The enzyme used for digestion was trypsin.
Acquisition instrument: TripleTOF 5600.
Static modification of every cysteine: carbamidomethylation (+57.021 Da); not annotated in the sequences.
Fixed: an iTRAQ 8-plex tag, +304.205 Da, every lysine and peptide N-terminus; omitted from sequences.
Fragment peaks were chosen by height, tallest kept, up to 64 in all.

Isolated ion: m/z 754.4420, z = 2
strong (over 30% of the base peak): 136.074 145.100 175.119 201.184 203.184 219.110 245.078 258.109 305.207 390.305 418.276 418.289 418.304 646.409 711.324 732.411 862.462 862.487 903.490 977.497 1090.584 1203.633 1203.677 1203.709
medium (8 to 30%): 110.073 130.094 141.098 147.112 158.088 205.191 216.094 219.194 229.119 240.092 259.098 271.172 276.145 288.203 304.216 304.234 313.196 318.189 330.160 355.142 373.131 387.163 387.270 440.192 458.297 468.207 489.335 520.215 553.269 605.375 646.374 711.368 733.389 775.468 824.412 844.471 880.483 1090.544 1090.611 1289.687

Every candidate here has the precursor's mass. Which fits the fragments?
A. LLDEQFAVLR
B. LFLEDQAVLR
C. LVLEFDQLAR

The peptide is LLDEQFAVLR (A). b and y ions matched in the spectrum: 9 for A, 5 for B and 3 for C.

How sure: 99%
Matched peaks:
175.119	y1
271.172	y2-NH3
288.203	y2
387.270	y3
390.305	a1
418.304	b1
605.375	y5
646.409	b3
844.471	y7-H2O
862.487	y7
977.497	y8
1090.584	y9
1203.677	b8-NH3